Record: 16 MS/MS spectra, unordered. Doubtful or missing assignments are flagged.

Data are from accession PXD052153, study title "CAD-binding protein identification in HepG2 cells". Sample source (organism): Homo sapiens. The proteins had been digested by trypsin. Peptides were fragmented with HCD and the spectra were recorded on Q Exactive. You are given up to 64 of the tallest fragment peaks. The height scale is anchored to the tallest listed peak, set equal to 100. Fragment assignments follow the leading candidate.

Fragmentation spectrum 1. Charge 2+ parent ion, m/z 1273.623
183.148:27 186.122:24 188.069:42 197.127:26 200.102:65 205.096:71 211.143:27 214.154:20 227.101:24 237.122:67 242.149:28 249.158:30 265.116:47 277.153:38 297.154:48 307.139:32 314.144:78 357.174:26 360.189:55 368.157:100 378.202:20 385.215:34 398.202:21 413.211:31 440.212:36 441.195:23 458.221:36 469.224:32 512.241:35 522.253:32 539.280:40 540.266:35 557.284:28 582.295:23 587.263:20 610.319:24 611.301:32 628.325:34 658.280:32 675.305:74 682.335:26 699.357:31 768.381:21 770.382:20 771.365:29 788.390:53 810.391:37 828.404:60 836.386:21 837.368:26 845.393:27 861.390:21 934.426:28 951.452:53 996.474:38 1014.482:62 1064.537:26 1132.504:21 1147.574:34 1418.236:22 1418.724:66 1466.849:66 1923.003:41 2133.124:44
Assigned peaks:
y1: 205.096
y2: 368.157
b2: 242.149
b3: 357.174
b4: 458.221
b5: 557.284
b6: 628.325
b7: 699.357
b8: 828.404
b9: 1014.482
b4-H2O: 440.212
b4-NH3: 441.195
b5-H2O: 539.280
b5-NH3: 540.266
b6-H2O: 610.319
b6-NH3: 611.301
b7-NH3: 682.335
b8-H2O: 810.391
b9-H2O: 996.474
a2: 214.154
PAQ internal: 297.154
YLT-H2O internal: 360.189
YLT internal: 378.202
PAQT internal: 398.202
PAQTN internal: 512.241
PAQTNY internal: 675.305
First choice: QIDTVAAEWPAQTNYLYLTYW
Match probability: 99%
Could also be: none
Formula: C121H168N26O35
Calculated mass: 2545.2165 Da
Matched intensity: 44%
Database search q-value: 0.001
Peptide ends: one end was not made by the enzyme

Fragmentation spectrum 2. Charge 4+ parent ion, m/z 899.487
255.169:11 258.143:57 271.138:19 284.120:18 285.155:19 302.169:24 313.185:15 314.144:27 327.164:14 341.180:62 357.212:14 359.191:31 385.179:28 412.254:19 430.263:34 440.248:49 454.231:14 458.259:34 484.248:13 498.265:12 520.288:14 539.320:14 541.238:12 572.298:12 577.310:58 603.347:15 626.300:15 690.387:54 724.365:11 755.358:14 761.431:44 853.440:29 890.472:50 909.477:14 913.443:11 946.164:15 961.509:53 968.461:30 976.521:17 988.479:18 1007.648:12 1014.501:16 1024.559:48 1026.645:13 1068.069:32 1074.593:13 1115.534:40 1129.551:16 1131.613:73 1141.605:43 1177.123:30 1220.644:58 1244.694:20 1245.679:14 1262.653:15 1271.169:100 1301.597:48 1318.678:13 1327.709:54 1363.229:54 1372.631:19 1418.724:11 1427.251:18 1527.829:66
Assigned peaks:
y4: 520.288
y5: 577.310
y7: 761.431
y8: 890.472
y9: 961.509
y10: 1074.593
y11: 1131.613
y12: 1244.694
y14: 1527.829
y18^2+: 1024.559
y19^2+: 1068.069
y20^2+: 1141.605
y21^2+: 1177.123
y22^2+: 1220.644
y23^2+: 1271.169
y24^2+: 1327.709
y25^2+: 1363.229
y26^2+: 1427.251
b3: 302.169
b4: 359.191
b5: 458.259
y23-NH3^2+: 1262.653
b4-H2O: 341.180
b5-H2O: 440.248
b6-H2O: 539.320
b9-NH3: 853.440
a5: 430.263
TGV internal: 258.143
AQA internal: 271.138
VNA internal: 285.155
VVN internal: 313.185
NAQ internal: 314.144
TGVV internal: 357.212
NAQA internal: 385.179
First choice: SLTGVVNAQALTSAFSPH[Carbamidomethyl]TKPWIGLAEALGTLMR
Match probability: 55%
Could also be: SLTGVVNAQALTSAFSPHTK[Carbamidomethyl]PWIGLAEALGTLMR [20%]
Too few site-determining ions to place the modification firmly.

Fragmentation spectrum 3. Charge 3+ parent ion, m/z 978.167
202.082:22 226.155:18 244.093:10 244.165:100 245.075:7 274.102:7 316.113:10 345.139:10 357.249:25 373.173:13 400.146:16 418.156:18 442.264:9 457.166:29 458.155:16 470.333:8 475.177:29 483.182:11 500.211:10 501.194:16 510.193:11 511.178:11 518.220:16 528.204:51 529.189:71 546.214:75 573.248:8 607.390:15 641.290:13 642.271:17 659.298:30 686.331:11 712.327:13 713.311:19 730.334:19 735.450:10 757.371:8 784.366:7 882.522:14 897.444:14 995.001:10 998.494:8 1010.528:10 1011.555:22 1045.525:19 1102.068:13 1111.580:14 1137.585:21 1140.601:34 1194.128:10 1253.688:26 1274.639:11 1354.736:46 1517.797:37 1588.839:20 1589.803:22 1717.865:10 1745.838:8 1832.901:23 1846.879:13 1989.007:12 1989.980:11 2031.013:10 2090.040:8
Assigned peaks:
y2: 244.165
y3: 357.249
y4: 470.333
y5: 607.390
y6: 735.450
y7: 882.522
y8: 1011.555
y9: 1140.601
y10: 1253.688
y11: 1354.736
y12: 1517.797
y13: 1588.839
y14: 1717.865
y15: 1832.901
y17: 1989.007
y17^2+: 995.001
y18: 2090.040
y18^2+: 1045.525
y19^2+: 1102.068
y20^2+: 1137.585
y21^2+: 1194.128
b2: 202.082
b4: 418.156
b5: 475.177
b6: 546.214
b7: 659.298
b8: 730.334
y2-H2O: 226.155
b4-H2O: 400.146
b5-H2O: 457.166
b6-H2O: 528.204
b7-H2O: 641.290
b8-H2O: 712.327
a6: 518.220
DGA internal: 244.093
DE internal: 245.075
GTD internal: 274.102
DEA internal: 316.113
TDGA internal: 345.139
TGVD internal: 373.173
First choice: [Carbamidomethyl]-SGTDGAIALTGVDEAYTLEEFQHLLPK
Match probability: 30%
Could also be: none

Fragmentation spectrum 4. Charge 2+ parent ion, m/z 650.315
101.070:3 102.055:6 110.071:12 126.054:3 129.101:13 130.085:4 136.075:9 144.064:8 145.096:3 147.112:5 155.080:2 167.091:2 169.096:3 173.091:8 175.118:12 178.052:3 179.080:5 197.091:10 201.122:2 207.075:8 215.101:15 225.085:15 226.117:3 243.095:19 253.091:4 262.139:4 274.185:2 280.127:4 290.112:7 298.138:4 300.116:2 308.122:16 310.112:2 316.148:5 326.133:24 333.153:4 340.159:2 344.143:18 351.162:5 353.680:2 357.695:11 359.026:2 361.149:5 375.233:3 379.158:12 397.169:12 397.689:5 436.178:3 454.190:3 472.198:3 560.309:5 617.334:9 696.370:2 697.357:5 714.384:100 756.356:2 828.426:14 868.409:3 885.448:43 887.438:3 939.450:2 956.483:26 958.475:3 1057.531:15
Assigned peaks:
y1: 175.118
y2: 274.185
y3: 375.233
y5: 560.309
y6: 617.334
y7: 714.384
y7^2+: 357.695
y8: 828.426
y9: 885.448
y10: 956.483
y11: 1057.531
b2: 243.095
b3: 344.143
b5: 472.198
y7-H2O: 696.370
y7-NH3: 697.357
y10-NH3: 939.450
b2-H2O: 225.085
b3-H2O: 326.133
b4-H2O: 397.169
b5-H2O: 454.190
a1: 144.064
a2: 215.101
a3: 316.148
AT-CO internal: 145.096
PG internal: 155.080
AT internal: 173.091
TV internal: 201.122
AGNP internal: 340.159
imm Q: 101.070
imm E: 102.055
First choice: [Acetyl]-EATAGNPGGQTVR
Match probability: 80%
Could also be: none

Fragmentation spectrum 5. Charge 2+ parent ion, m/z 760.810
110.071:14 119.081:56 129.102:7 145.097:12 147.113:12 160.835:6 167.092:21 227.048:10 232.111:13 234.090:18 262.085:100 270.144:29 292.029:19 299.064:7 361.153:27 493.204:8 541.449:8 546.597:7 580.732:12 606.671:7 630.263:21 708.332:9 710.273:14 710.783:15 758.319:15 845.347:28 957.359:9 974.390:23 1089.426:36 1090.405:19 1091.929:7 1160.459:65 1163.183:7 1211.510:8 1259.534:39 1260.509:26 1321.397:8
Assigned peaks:
y1: 147.113
y4: 493.204
y6: 758.319
y7: 845.347
y8: 974.390
y9: 1089.426
y10: 1160.459
y10^2+: 580.732
y11: 1259.534
y11^2+: 630.263
y12^2+: 710.273
b2: 262.085
b3: 361.153
b8: 957.359
y1-H2O: 129.102
a2: 234.090
imm H: 110.071
First choice: TC[Carbamidomethyl]VADESH[Carbamidomethyl]AGC[Carbamidomethyl]EK
Match probability: 70%
Could also be: TC[Carbamidomethyl]VADESHAGC[Carbamidomethyl]E[Carbamidomethyl]K [5%]
Too few site-determining ions to place the modification firmly.

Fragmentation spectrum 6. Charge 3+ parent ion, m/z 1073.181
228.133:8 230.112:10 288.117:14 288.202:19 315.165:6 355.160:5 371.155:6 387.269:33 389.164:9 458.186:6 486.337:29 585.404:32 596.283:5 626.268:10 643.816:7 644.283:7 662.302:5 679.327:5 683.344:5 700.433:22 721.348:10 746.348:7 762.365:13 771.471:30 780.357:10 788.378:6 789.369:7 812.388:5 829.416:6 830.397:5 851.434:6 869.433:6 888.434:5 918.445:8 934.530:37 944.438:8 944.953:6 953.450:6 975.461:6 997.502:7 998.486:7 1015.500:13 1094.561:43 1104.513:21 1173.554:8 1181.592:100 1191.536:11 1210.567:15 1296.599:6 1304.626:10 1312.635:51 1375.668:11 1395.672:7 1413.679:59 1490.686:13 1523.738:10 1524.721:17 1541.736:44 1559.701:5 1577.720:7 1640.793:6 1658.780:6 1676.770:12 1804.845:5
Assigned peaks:
y2: 288.202
y3: 387.269
y4: 486.337
y5: 585.404
y6: 700.433
y7: 771.471
y8: 934.530
y9: 1094.561
y10: 1181.592
y11: 1312.635
y12: 1413.679
y13: 1541.736
y14: 1640.793
b3: 288.117
b4: 389.164
b7: 662.302
b9: 918.445
b10: 975.461
b11: 1104.513
b12: 1191.536
b13: 1304.626
b14: 1375.668
b15: 1490.686
b16: 1577.720
b16^2+: 789.369
b18: 1804.845
b19^2+: 953.450
y12-H2O: 1395.672
y13-H2O: 1523.738
y13-NH3: 1524.721
y13-H2O^2+: 762.365
y14-NH3^2+: 812.388
b4-H2O: 371.155
b5-H2O: 458.186
b7-H2O: 644.283
b13-H2O^2+: 643.816
b14-H2O^2+: 679.327
b16-H2O: 1559.701
b16-H2O^2+: 780.357
b17-H2O: 1658.780
b19-H2O^2+: 944.438
VQ internal: 228.133
QT internal: 230.112
SVQ internal: 315.165
First choice: SEATSSVQKGESLADSVQTMSC[Carbamidomethyl]YADVVVLR
Match probability: 99%
Could also be: none
Formula: C133H221N37O51S2
Calculated mass: 3216.5279 Da
Matched intensity: 84%
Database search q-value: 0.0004
Peptide ends: one end was not made by the enzyme

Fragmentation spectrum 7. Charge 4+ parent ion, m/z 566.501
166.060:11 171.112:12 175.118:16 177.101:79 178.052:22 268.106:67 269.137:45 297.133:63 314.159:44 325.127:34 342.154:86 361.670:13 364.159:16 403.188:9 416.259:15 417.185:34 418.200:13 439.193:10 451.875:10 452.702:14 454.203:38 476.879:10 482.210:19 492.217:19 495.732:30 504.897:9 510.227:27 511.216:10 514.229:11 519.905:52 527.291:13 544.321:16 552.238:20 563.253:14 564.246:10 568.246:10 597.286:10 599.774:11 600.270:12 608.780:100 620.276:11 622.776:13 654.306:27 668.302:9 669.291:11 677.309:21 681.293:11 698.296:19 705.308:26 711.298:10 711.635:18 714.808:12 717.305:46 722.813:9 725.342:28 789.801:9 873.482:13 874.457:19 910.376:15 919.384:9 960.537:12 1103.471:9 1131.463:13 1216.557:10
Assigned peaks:
y1: 175.118
y3: 416.259
y4: 544.321
y7: 874.457
y14^2+: 910.376
b2: 171.112
y4-NH3: 527.291
First choice: IGSSVEFDWC[Carbamidomethyl]AVGC[Carbamidomethyl]IQQLR and a calcium ion in place of two protons (+37.947 Da), position not fixed by the fragments
Match probability: 40%
Could also be: none

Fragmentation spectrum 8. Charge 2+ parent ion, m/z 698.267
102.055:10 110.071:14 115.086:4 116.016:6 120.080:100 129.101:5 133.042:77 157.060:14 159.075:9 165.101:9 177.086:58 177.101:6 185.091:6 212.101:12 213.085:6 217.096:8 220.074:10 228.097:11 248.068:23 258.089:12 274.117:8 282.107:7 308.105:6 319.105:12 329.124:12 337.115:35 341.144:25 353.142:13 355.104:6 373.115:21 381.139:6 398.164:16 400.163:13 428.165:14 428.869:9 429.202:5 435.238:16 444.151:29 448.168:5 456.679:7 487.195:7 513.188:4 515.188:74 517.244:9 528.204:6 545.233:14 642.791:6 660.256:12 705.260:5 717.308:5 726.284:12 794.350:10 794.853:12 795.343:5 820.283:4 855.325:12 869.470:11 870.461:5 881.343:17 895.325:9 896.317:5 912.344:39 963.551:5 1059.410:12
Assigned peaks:
y2: 177.086
y3: 337.115
y8: 881.343
b2: 213.085
b3: 373.115
b4: 444.151
b5: 515.188
b7: 726.284
b8: 855.325
b9: 912.344
b10: 1059.410
y2-H2O: 159.075
y3-H2O: 319.105
b3-H2O: 355.104
b9-NH3: 895.325
a2: 185.091
a5: 487.195
PN internal: 212.101
C[Carbamidomethyl]S-CO internal: 220.074
C[Carbamidomethyl]S internal: 248.068
PC[Carbamidomethyl] internal: 258.089
FC[Carbamidomethyl] internal: 308.105
PC[Carbamidomethyl]A internal: 329.124
PNE internal: 341.144
PNEG internal: 398.164
PC[Carbamidomethyl]AA internal: 400.163
PNEGF internal: 545.233
PNEGFC[Carbamidomethyl] internal: 705.260
imm E: 102.055
imm F: 120.080
imm C(cam): 133.042
First choice: DPC[Carbamidomethyl]AAPNEGFC[Carbamidomethyl]SA
Match probability: 99%
Could also be: none
Formula: C56H82N16O22S2
Calculated mass: 1394.5231 Da
Matched intensity: 72%
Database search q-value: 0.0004
Peptide ends: one end was not made by the enzyme

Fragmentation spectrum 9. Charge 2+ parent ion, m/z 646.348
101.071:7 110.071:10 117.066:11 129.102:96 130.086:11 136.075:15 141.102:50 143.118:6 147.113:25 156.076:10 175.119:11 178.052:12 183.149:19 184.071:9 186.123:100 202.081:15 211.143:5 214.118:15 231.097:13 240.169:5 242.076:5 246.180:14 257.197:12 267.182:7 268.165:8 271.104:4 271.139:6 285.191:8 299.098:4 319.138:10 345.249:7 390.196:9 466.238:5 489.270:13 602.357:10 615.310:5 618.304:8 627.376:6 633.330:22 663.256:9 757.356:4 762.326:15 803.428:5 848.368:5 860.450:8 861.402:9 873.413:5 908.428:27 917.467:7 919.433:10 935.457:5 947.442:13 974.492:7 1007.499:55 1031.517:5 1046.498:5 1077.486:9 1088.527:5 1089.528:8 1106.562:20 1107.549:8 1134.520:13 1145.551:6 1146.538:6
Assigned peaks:
y1: 147.113
y2: 246.180
y3: 345.249
y8: 908.428
y9: 1007.499
y10: 1106.562
b1: 186.123
b2: 285.191
b7: 848.368
b8: 947.442
b9: 1046.498
y1-H2O: 129.102
y1-NH3: 130.086
y10-NH3: 1089.528
b2-H2O: 267.182
b2-NH3: 268.165
a2: 257.197
First choice: [Carbamidomethyl]-KVVGC[Carbamidomethyl]SC[Carbamidomethyl]VVVK
Match probability: 45%
Could also be: K[Carbamidomethyl]VVGC[Carbamidomethyl]SC[Carbamidomethyl]VVVK [45%]
Too few site-determining ions to place the modification firmly.

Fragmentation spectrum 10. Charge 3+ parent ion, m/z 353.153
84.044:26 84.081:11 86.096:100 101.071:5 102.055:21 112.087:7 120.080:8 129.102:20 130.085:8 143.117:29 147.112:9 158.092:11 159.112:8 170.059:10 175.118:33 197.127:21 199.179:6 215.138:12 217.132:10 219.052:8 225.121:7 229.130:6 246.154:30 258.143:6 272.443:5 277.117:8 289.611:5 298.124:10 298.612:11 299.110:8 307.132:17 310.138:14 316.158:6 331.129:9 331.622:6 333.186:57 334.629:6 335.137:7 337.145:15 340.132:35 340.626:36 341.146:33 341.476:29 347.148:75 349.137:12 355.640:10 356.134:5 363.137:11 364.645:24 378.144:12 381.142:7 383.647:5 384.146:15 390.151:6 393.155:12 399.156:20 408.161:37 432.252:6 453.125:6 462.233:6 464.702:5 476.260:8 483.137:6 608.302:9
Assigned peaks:
y1: 175.118
y2: 246.154
y3: 333.186
y6^2+: 364.645
y7^2+: 408.161
y7^3+: 272.443
y8^2+: 464.702
y8^3+: 310.138
b4: 483.137
y1-NH3: 158.092
y2-NH3: 229.130
y3-NH3: 316.158
y6-H2O^2+: 355.640
y6-NH3^2+: 356.134
y7-H2O^2+: 399.156
b2-H2O: 225.121
a1: 102.055
a2: 215.138
prec-H2O^3+: 347.148
imm E-H2O: 84.044
imm L/I: 86.096
imm R-NH3: 112.087
First choice: ELSDLESAR plus a calcium ion in place of two protons (+37.947 Da), site not determined
Match probability: 90%
Could also be: none

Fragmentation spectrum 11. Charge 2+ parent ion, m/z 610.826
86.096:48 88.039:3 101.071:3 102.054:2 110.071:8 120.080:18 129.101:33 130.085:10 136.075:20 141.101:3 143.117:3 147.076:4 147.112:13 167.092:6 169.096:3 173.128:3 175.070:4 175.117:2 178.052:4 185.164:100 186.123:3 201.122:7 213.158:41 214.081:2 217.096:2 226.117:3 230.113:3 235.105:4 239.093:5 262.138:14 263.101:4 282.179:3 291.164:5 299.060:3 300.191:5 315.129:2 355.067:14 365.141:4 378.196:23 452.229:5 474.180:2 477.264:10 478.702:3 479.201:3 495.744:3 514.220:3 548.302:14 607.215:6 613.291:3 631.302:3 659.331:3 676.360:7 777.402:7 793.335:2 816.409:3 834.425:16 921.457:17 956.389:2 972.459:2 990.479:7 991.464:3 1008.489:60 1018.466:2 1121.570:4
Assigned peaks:
y1: 147.112
y3: 291.164
y4: 378.196
y5: 477.264
y6: 548.302
y7: 676.360
y8: 777.402
y9: 834.425
y10: 921.457
y11: 1008.489
y12: 1121.570
b2: 213.158
b3: 300.191
y1-H2O: 129.101
y1-NH3: 130.085
y7-NH3: 659.331
y9-H2O: 816.409
y10-H2O^2+: 452.229
y11-H2O: 990.479
y11-NH3: 991.464
y11-H2O^2+: 495.744
b3-H2O: 282.179
a2: 185.164
SS-CO internal: 147.076
LS-CO internal: 173.128
SS internal: 175.070
LS internal: 201.122
TQ internal: 230.113
imm L/I: 86.096
imm Q: 101.071
First choice: VLSSGTQAVSGSK
Match probability: 99%
Could also be: none
Formula: C50H89N15O20
Calculated mass: 1219.6408 Da
Matched intensity: 73%
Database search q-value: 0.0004
Peptide ends: one end was not made by the enzyme

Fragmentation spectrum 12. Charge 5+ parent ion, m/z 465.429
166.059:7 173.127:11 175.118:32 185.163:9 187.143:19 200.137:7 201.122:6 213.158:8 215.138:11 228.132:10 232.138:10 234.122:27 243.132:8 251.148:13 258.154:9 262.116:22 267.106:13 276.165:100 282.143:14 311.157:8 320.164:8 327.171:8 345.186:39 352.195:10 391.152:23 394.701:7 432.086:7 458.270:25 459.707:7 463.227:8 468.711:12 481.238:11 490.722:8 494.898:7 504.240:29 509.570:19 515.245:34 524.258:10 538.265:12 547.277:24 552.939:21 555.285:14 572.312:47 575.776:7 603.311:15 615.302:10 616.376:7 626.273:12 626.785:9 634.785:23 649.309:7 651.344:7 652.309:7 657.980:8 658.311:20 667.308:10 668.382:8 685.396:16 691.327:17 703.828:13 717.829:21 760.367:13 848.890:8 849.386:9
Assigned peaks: none made
First choice: none found

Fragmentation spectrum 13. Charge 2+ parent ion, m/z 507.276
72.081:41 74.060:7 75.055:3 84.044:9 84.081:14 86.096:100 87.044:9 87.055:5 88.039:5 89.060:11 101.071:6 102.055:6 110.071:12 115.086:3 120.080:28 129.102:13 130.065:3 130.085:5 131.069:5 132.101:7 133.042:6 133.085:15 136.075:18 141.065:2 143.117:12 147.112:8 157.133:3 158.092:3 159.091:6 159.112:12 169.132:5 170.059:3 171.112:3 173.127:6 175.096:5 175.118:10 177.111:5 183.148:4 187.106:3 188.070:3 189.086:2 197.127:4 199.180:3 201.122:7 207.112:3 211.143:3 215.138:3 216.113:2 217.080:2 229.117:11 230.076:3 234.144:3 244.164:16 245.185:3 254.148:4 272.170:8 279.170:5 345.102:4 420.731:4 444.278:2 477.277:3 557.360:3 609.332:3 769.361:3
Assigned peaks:
y1: 132.101
y2: 245.185
b2: 201.122
b6: 609.332
b7: 769.361
a1: 74.060
a2: 173.127
imm V: 72.081
imm L/I: 86.096
imm H: 110.071
imm C(cam): 133.042
First choice: TVHSLAC[Carbamidomethyl]LL
Match probability: 25%
Could also be: none

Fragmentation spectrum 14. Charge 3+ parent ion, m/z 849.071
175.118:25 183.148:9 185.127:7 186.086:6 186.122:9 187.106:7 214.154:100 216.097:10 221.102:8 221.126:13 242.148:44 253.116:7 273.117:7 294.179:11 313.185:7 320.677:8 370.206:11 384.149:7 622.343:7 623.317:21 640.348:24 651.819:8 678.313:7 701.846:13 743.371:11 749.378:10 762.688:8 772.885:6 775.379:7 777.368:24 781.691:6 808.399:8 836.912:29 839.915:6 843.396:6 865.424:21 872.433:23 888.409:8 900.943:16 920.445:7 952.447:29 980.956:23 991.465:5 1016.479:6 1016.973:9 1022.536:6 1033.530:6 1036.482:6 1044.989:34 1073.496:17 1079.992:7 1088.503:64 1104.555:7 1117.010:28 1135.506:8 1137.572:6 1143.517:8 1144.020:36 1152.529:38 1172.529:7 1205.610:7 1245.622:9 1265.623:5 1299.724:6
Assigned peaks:
y1: 175.118
y5: 640.348
y5^2+: 320.677
y10: 1245.622
y10^2+: 623.317
y13^2+: 772.885
y14^2+: 808.399
y15^2+: 836.912
y16^2+: 872.433
y17^2+: 952.447
y18^2+: 1016.479
y19^2+: 1044.989
y20^2+: 1088.503
y21^2+: 1152.529
b2: 242.148
b3: 370.206
y2-NH3: 273.117
y5-H2O: 622.343
y19-NH3^2+: 1036.482
y20-NH3^2+: 1079.992
y21-H2O^2+: 1143.517
y21-NH3^2+: 1144.020
a2: 214.154
prec-NH3^3+: 843.396
AL internal: 185.127
GQ internal: 186.086
QS internal: 216.097
GAAL internal: 313.185
y18^2+ isotope: 1016.973
First choice: [Carbamidomethyl]-ALQSGQC[Carbamidomethyl]AGAALDVFTEEPPRDR
Match probability: 65%
Could also be: none

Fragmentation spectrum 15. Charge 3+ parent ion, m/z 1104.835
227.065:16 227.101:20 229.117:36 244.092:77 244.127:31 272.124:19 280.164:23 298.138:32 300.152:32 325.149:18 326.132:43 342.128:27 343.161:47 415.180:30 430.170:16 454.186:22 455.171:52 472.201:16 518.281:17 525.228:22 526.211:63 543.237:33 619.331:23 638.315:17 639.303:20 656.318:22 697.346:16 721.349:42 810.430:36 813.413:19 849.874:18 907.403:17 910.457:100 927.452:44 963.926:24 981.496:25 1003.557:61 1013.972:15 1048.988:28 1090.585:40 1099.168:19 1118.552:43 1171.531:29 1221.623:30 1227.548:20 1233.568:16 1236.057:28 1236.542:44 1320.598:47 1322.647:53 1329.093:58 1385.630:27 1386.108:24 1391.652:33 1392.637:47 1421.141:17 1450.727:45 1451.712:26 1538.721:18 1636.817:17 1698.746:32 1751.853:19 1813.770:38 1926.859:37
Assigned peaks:
y4: 518.281
y5: 619.331
y6: 813.413
y7: 910.457
y8: 981.496
y9: 1118.552
y10: 1233.568
y11: 1320.598
y12: 1391.652
y13: 1538.721
y14: 1698.746
y14^2+: 849.874
y15: 1813.770
y15^2+: 907.403
y16: 1926.859
y16^2+: 963.926
y18^2+: 1048.988
y20^2+: 1171.531
y21^2+: 1236.057
y22^2+: 1329.093
y23^2+: 1385.630
y24^2+: 1421.141
b2: 244.092
b3: 343.161
b4: 472.201
b5: 543.237
b6: 656.318
y21-NH3^2+: 1227.548
b2-NH3: 227.065
b3-H2O: 325.149
b3-NH3: 326.132
b4-H2O: 454.186
b4-NH3: 455.171
b5-H2O: 525.228
b5-NH3: 526.211
b6-H2O: 638.315
b6-NH3: 639.303
prec-NH3^3+: 1099.168
VE internal: 229.117
VEA internal: 300.152
DVEA internal: 415.180
WEN internal: 430.170
First choice: QDVEALWENMAVIDC[Carbamidomethyl]FASDHAPH[Carbamidomethyl]TLEEK
Match probability: 90%
Could also be: none
Formula: C143H214N38O49S2
Calculated mass: 3311.4863 Da
Matched intensity: 65%
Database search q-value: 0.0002

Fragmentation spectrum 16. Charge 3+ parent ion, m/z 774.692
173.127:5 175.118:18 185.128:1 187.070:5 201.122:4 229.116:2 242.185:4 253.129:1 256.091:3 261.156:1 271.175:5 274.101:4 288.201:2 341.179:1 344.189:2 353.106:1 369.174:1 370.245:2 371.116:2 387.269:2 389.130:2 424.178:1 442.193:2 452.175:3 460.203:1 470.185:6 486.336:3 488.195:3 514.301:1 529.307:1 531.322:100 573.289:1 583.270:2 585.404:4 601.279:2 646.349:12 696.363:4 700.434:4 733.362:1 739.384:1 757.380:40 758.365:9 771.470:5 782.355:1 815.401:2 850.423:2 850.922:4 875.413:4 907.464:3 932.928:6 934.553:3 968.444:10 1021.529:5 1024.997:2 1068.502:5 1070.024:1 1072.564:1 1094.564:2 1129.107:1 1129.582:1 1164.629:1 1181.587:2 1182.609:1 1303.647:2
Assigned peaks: none made
First choice: no peptide assigned